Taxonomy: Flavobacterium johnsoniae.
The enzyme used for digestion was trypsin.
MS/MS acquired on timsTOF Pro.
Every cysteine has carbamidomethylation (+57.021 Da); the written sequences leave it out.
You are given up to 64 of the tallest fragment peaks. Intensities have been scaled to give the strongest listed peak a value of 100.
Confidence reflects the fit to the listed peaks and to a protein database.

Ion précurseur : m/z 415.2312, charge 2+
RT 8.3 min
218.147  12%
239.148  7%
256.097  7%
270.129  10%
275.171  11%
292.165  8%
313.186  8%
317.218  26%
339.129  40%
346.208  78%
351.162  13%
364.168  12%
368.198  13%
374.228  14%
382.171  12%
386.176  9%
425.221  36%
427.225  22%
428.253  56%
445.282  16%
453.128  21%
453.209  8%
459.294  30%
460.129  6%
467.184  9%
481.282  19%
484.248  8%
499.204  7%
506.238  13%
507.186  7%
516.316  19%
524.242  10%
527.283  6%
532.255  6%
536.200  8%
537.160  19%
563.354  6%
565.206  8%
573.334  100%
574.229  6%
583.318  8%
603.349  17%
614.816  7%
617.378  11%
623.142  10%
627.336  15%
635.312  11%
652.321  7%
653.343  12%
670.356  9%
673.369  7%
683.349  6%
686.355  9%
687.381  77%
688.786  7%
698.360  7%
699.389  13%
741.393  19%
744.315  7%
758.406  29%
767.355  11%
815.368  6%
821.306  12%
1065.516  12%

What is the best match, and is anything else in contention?
1. AANGGIGAAK [99%]

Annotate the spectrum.
y7 = 573.334; y4 = 346.208; y8 = 687.381; y5 = 459.294; y9 = 758.406; y6 = 516.316; y9-NH3 = 741.393; y2 = 218.147; b7-NH3 = 524.242; y8-NH3 = 670.356; int(IGAA) = 313.186; b6 = 484.248; b9 = 683.349

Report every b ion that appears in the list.
b6 and b9.

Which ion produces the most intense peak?
The peak at m/z 573.334 is y7: the last 7 residues (GGIGAAK), charge 1+.